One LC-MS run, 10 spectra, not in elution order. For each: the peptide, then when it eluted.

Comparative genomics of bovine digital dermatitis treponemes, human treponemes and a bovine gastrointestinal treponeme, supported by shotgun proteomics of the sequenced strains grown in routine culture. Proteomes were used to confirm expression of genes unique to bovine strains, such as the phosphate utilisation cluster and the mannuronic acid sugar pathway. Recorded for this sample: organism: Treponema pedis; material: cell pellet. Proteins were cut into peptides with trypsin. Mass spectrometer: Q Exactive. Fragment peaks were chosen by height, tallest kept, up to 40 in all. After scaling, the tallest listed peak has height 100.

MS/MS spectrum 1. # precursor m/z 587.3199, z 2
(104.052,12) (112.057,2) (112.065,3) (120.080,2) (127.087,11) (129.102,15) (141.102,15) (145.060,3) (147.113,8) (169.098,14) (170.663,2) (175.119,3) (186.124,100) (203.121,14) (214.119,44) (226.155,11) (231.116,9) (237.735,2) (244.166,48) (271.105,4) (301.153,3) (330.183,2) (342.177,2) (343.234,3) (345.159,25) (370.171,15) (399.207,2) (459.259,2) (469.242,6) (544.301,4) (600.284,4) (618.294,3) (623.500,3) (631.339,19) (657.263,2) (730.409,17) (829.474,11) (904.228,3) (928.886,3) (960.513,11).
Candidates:
1) NVMVVSGGSVPK - high, 99%
Interpreted peaks:
(104.052,12) [imm. M] (112.057,2) [?] (112.065,3) [?] (120.080,2) [?] (127.087,11) [?] (129.102,15) [y1-H2O+] (141.102,15) [?] (145.060,3) [internal SG] (147.113,8) [y1+] (169.098,14) [?] (170.663,2) [?] (175.119,3) [?] (186.124,100) [a2+] (203.121,14) [internal VM-CO] (214.119,44) [b2+] (226.155,11) [y2-H2O+] (231.116,9) [internal VM] (237.735,2) [?] (244.166,48) [y2+] (271.105,4) [?] (301.153,3) [internal VSGG] (330.183,2) [internal VMV] (342.177,2) [?] (343.234,3) [y3+] (345.159,25) [b3+] (370.171,15) [?] (399.207,2) [?] (459.259,2) [?] (469.242,6) [?] (544.301,4) [y6+] (600.284,4) [?] (618.294,3) [?] (623.500,3) [?] (631.339,19) [y7+] (657.263,2) [?] (730.409,17) [y8+] (829.474,11) [y9+] (904.228,3) [?] (928.886,3) [?] (960.513,11) [y10+].
Recorded at 33.0 min

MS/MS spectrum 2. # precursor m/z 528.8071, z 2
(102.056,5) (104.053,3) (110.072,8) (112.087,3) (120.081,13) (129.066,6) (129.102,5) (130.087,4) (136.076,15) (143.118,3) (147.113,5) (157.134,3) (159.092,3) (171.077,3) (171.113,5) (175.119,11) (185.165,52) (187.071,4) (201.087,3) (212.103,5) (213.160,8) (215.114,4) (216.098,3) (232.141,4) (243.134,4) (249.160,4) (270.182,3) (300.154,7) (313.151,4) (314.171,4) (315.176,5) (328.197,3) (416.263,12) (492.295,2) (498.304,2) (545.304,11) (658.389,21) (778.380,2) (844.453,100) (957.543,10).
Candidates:
1) VIGELEALGR - high, 99%
Interpreted peaks:
(102.056,5) [imm. E] (104.053,3) [?] (110.072,8) [?] (112.087,3) [imm. R-NH3] (120.081,13) [?] (129.066,6) [?] (129.102,5) [?] (130.087,4) [?] (136.076,15) [?] (143.118,3) [internal IG-CO] (147.113,5) [?] (157.134,3) [?] (159.092,3) [?] (171.077,3) [?] (171.113,5) [internal IG] (175.119,11) [y1+] (185.165,52) [a2+] (187.071,4) [internal GE] (201.087,3) [internal EA] (212.103,5) [?] (213.160,8) [b2+] (215.114,4) [y2-NH3+] (216.098,3) [?] (232.141,4) [y2+] (243.134,4) [internal EL] (249.160,4) [?] (270.182,3) [b3+] (300.154,7) [internal IGE] (313.151,4) [?] (314.171,4) [internal LEA] (315.176,5) [?] (328.197,3) [y3-NH3+] (416.263,12) [y4+] (492.295,2) [?] (498.304,2) [?] (545.304,11) [y5+] (658.389,21) [y6+] (778.380,2) [?] (844.453,100) [y8+] (957.543,10) [y9+].
Recorded at 44.4 min

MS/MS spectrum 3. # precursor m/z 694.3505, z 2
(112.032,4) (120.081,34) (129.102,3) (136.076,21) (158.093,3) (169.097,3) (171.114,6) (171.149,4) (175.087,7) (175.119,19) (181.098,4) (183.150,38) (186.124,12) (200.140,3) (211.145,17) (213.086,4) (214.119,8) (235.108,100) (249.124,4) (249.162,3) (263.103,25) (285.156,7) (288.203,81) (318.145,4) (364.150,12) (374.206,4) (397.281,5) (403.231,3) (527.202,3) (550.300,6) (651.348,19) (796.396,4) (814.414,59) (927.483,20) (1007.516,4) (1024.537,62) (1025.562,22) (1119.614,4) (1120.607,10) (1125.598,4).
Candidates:
1) DFTPLYTFDLR - high, 99%
Interpreted peaks:
(112.032,4) [?] (120.081,34) [imm. F] (129.102,3) [?] (136.076,21) [imm. Y] (158.093,3) [y1-NH3+] (169.097,3) [?] (171.114,6) [?] (171.149,4) [?] (175.087,7) [?] (175.119,19) [y1+] (181.098,4) [?] (183.150,38) [internal PL-CO] (186.124,12) [?] (200.140,3) [?] (211.145,17) [internal PL] (213.086,4) [?] (214.119,8) [?] (235.108,100) [a2+] (249.124,4) [internal FT] (249.162,3) [?] (263.103,25) [b2+] (285.156,7) [?] (288.203,81) [y2+] (318.145,4) [?] (364.150,12) [b3+] (374.206,4) [internal PLY] (397.281,5) [?] (403.231,3) [y3+] (527.202,3) [?] (550.300,6) [y4+] (651.348,19) [y5+] (796.396,4) [y6-H2O+] (814.414,59) [y6+] (927.483,20) [?] (1007.516,4) [y8-NH3+] (1024.537,62) [?] (1025.562,22) [?] (1119.614,4) [?] (1120.607,10) [?] (1125.598,4) [y9+].
Recorded at 68.3 min

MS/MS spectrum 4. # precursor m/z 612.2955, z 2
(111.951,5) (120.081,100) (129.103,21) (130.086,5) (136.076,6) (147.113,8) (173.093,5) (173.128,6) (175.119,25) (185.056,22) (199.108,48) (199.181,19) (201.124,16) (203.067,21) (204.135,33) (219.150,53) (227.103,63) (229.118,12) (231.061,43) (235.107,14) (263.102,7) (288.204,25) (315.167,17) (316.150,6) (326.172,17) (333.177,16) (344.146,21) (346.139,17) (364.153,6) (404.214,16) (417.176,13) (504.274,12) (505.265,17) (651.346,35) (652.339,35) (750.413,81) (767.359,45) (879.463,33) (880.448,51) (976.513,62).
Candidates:
1) DDLLDFTAEGK - high, 99%
Interpreted peaks:
(111.951,5) [?] (120.081,100) [imm. F] (129.103,21) [y1-H2O+] (130.086,5) [y1-NH3+] (136.076,6) [?] (147.113,8) [y1+] (173.093,5) [internal TA] (173.128,6) [?] (175.119,25) [?] (185.056,22) [?] (199.108,48) [?] (199.181,19) [?] (201.124,16) [internal DL-CO] (203.067,21) [a2+] (204.135,33) [y2+] (219.150,53) [?] (227.103,63) [?] (229.118,12) [internal DL] (231.061,43) [b2+] (235.107,14) [internal DF-CO] (263.102,7) [internal DF] (288.204,25) [?] (315.167,17) [y3-H2O+] (316.150,6) [a3+] (326.172,17) [?] (333.177,16) [y3+] (344.146,21) [b3+] (346.139,17) [internal DFT-H2O] (364.153,6) [internal DFT] (404.214,16) [y4+] (417.176,13) [?] (504.274,12) [?] (505.265,17) [y5+] (651.346,35) [?] (652.339,35) [y6+] (750.413,81) [?] (767.359,45) [y7+] (879.463,33) [?] (880.448,51) [y8+] (976.513,62) [y9-NH3+].
Recorded at 55.6 min

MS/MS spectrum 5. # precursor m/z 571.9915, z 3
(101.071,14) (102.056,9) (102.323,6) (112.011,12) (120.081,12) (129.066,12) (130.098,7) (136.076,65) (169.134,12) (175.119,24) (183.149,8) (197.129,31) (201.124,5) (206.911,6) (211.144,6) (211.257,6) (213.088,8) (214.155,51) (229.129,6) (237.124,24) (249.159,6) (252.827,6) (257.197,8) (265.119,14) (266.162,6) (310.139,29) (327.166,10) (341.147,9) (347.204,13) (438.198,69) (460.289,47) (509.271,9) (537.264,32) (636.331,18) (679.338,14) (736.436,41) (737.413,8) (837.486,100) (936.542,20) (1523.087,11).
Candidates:
1) QIPPDQVVTYILTAR - high, 99%
Interpreted peaks:
(101.071,14) [a1+] (102.056,9) [?] (102.323,6) [?] (112.011,12) [?] (120.081,12) [?] (129.066,12) [?] (130.098,7) [?] (136.076,65) [imm. Y] (169.134,12) [?] (175.119,24) [y1+] (183.149,8) [internal IP-CO] (197.129,31) [?] (201.124,5) [internal VT] (206.911,6) [?] (211.144,6) [internal IP] (211.257,6) [?] (213.088,8) [internal PD] (214.155,51) [a2+] (229.129,6) [y2-NH3+] (237.124,24) [internal TY-CO] (249.159,6) [?] (252.827,6) [?] (257.197,8) [?] (265.119,14) [internal TY] (266.162,6) [?] (310.139,29) [internal PPD] (327.166,10) [?] (341.147,9) [internal PDQ] (347.204,13) [y3+] (438.198,69) [internal PPDQ] (460.289,47) [y4+] (509.271,9) [?] (537.264,32) [internal PPDQV] (636.331,18) [?] (679.338,14) [b6+] (736.436,41) [y6+] (737.413,8) [?] (837.486,100) [y7+] (936.542,20) [y8+] (1523.087,11) [?].
Recorded at 66.8 min

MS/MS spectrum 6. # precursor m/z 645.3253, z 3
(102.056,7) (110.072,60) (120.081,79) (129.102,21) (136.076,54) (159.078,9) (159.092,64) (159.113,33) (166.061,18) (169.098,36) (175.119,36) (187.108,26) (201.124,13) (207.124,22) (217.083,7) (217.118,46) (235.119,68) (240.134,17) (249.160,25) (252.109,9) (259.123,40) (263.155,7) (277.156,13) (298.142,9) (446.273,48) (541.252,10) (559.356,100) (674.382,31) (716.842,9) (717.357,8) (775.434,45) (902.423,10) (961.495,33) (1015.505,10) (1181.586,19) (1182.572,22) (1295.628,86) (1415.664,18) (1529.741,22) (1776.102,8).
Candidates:
1) VSAFPHNGYWTDIGTIR - high, 99%
Interpreted peaks:
(102.056,7) [?] (110.072,60) [imm. H] (120.081,79) [imm. F] (129.102,21) [?] (136.076,54) [imm. Y] (159.078,9) [internal SA] (159.092,64) [imm. W] (159.113,33) [a2+] (166.061,18) [?] (169.098,36) [b2-H2O+] (175.119,36) [y1+] (187.108,26) [b2+] (201.124,13) [?] (207.124,22) [internal PH-CO] (217.083,7) [internal TD] (217.118,46) [?] (235.119,68) [internal PH] (240.134,17) [b3-H2O+] (249.160,25) [?] (252.109,9) [internal HN] (259.123,40) [?] (263.155,7) [?] (277.156,13) [?] (298.142,9) [?] (446.273,48) [y4+] (541.252,10) [?] (559.356,100) [y5+] (674.382,31) [y6+] (716.842,9) [y12++] (717.357,8) [?] (775.434,45) [y7+] (902.423,10) [?] (961.495,33) [y8+] (1015.505,10) [?] (1181.586,19) [y10+] (1182.572,22) [?] (1295.628,86) [y11+] (1415.664,18) [y12-NH3+] (1529.741,22) [y13+] (1776.102,8) [?].
Recorded at 52.3 min

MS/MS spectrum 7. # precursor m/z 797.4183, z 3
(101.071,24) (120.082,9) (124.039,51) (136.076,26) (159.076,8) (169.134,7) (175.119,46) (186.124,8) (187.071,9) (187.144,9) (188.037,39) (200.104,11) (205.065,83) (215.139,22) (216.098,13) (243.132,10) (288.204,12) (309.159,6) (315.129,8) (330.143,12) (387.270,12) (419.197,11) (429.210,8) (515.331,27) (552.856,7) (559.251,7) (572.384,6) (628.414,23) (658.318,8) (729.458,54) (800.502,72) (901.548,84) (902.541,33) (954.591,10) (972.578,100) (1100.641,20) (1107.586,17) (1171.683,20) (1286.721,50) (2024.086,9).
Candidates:
1) GM(ox)LTGTVSQNVDAQATATLQVLR - high, 99%
Interpreted peaks:
(101.071,24) [imm. Q] (120.082,9) [?] (124.039,51) [?] (136.076,26) [?] (159.076,8) [internal TG] (169.134,7) [?] (175.119,46) [y1+] (186.124,8) [?] (187.071,9) [internal DA] (187.144,9) [internal LT-CO] (188.037,39) [?] (200.104,11) [internal AQ] (205.065,83) [b2+] (215.139,22) [internal LT] (216.098,13) [internal SQ] (243.132,10) [?] (288.204,12) [y2+] (309.159,6) [?] (315.129,8) [internal DAQ] (330.143,12) [internal SQN] (387.270,12) [y3+] (419.197,11) [b4+] (429.210,8) [internal VSQN] (515.331,27) [y4+] (552.856,7) [?] (559.251,7) [b6-H2O+] (572.384,6) [?] (628.414,23) [y5+] (658.318,8) [b7-H2O+] (729.458,54) [y6+] (800.502,72) [y7+] (901.548,84) [y8+] (902.541,33) [?] (954.591,10) [?] (972.578,100) [y9+] (1100.641,20) [y10+] (1107.586,17) [?] (1171.683,20) [y11+] (1286.721,50) [y12+] (2024.086,9) [?].
Recorded at 56.6 min

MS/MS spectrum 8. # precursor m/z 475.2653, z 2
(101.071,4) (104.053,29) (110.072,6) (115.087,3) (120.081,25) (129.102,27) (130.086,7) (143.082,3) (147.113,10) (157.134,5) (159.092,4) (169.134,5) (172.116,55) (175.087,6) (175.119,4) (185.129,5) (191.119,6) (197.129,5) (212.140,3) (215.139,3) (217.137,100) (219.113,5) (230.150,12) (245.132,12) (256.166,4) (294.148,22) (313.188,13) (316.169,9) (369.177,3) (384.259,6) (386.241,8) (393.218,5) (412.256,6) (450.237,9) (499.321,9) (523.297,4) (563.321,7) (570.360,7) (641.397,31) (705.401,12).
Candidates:
1) MIAALGVM(ox)K - high, 99%
Interpreted peaks:
(101.071,4) [?] (104.053,29) [imm. M] (110.072,6) [?] (115.087,3) [internal AA-CO] (120.081,25) [?] (129.102,27) [y1-H2O+] (130.086,7) [y1-NH3+] (143.082,3) [internal AA] (147.113,10) [y1+] (157.134,5) [internal IA-CO] (159.092,4) [?] (169.134,5) [?] (172.116,55) [?] (175.087,6) [?] (175.119,4) [?] (185.129,5) [internal IA] (191.119,6) [?] (197.129,5) [?] (212.140,3) [?] (215.139,3) [?] (217.137,100) [a2+] (219.113,5) [?] (230.150,12) [y2-CH4SO+] (245.132,12) [b2+] (256.166,4) [internal IAA] (294.148,22) [y2+] (313.188,13) [internal AALG] (316.169,9) [b3+] (369.177,3) [?] (384.259,6) [?] (386.241,8) [y4-CH4SO+] (393.218,5) [y3+] (412.256,6) [?] (450.237,9) [y4+] (499.321,9) [y5-CH4SO+] (523.297,4) [?] (563.321,7) [y5+] (570.360,7) [y6-CH4SO+] (641.397,31) [y7-CH4SO+] (705.401,12) [y7+].
Recorded at 35.6 min

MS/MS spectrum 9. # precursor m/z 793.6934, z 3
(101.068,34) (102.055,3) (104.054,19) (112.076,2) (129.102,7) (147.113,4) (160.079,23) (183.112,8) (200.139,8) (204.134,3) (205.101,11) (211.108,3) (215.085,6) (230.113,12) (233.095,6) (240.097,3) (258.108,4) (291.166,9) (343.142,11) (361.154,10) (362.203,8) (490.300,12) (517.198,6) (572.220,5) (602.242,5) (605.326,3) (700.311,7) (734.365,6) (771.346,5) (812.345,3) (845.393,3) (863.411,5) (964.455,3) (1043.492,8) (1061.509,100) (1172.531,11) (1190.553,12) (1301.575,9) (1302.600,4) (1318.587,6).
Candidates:
1) MTQVDDSGNLQEPTEEDKASGK - high, 99%
Interpreted peaks:
(101.068,34) [?] (102.055,3) [imm. E] (104.054,19) [imm. M] (112.076,2) [?] (129.102,7) [y1-H2O+] (147.113,4) [y1+] (160.079,23) [?] (183.112,8) [?] (200.139,8) [internal KA] (204.134,3) [y2+] (205.101,11) [a2+] (211.108,3) [?] (215.085,6) [b2-H2O+] (230.113,12) [internal TQ] (233.095,6) [b2+] (240.097,3) [internal QE-H2O] (258.108,4) [internal QE] (291.166,9) [y3+] (343.142,11) [b3-H2O+] (361.154,10) [b3+] (362.203,8) [y4+] (490.300,12) [y5+] (517.198,6) [?] (572.220,5) [internal PTEED] (602.242,5) [?] (605.326,3) [y6+] (700.311,7) [internal PTEEDK] (734.365,6) [y7+] (771.346,5) [?] (812.345,3) [?] (845.393,3) [y16++] (863.411,5) [y8+] (964.455,3) [y9+] (1043.492,8) [y10-H2O+] (1061.509,100) [y10+] (1172.531,11) [y11-H2O+] (1190.553,12) [y11+] (1301.575,9) [y12-NH3+] (1302.600,4) [?] (1318.587,6) [?].
Recorded at 28.0 min

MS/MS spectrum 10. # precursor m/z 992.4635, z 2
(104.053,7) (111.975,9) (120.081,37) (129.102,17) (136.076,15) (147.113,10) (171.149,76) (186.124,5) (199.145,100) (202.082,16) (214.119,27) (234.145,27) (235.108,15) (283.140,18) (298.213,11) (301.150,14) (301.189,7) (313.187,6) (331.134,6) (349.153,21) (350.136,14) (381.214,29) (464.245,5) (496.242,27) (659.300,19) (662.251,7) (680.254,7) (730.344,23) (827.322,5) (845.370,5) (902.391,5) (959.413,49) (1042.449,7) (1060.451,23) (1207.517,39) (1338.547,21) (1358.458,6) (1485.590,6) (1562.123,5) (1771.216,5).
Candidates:
1) VVVNSFMFTGGDAYDFSK - high, 99%
Interpreted peaks:
(104.053,7) [imm. M] (111.975,9) [?] (120.081,37) [imm. F] (129.102,17) [y1-H2O+] (136.076,15) [imm. Y] (147.113,10) [y1+] (171.149,76) [a2+] (186.124,5) [internal VN-CO] (199.145,100) [b2+] (202.082,16) [internal NS] (214.119,27) [internal VN] (234.145,27) [y2+] (235.108,15) [internal SF] (283.140,18) [internal VNS-H2O] (298.213,11) [b3+] (301.150,14) [internal VNS] (301.189,7) [?] (313.187,6) [internal VVN] (331.134,6) [?] (349.153,21) [internal NSF] (350.136,14) [internal DAY] (381.214,29) [y3+] (464.245,5) [?] (496.242,27) [y4+] (659.300,19) [y5+] (662.251,7) [?] (680.254,7) [?] (730.344,23) [y6+] (827.322,5) [?] (845.370,5) [y7+] (902.391,5) [y8+] (959.413,49) [y9+] (1042.449,7) [y10-H2O+] (1060.451,23) [y10+] (1207.517,39) [y11+] (1338.547,21) [?] (1358.458,6) [?] (1485.590,6) [?] (1562.123,5) [?] (1771.216,5) [?].
Recorded at 62.0 min